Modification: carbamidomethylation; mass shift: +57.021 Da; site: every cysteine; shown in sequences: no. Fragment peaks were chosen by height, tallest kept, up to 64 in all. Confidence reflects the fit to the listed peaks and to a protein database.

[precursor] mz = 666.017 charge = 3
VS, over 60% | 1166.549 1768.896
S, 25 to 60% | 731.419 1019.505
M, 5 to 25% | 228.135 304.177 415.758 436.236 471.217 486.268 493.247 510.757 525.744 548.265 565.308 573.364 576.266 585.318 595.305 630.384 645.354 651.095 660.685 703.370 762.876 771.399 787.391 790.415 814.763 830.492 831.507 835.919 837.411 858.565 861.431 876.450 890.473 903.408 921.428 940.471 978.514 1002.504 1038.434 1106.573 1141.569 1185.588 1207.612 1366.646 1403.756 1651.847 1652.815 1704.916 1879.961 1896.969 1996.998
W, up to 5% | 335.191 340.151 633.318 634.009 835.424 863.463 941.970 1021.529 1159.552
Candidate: VQVEHPVTEM[Oxidation]VTGVDIVK
Certainty: high
Formula: C87H146N22O29S
Intensity explained: 61%
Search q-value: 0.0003
Annotation: {"b2": 228.14, "y8(2+)": 415.76, "y5": 573.36, "y11-H2O(2+)": 595.31, "y6": 630.38, "b11(2+)": 633.32, "y7": 731.42, "y8": 830.49, "y15(2+)": 835.42, "y16-NH3(2+)": 876.45, "b8": 890.47, "y17-NH3(2+)": 940.47, "b9-NH3": 1002.50, "b9": 1019.51, "y10": 1106.57, "b10": 1166.55, "y11": 1207.61, "b12": 1366.65, "y13": 1403.76, "y15-H2O": 1651.85, "y15-NH3": 1652.82, "y16-CH4SO": 1704.92, "y16": 1768.90, "y17-NH3": 1879.96, "y17": 1896.97}

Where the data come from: Cleaved with trypsin. The mass spectrometer was timsTOF Pro.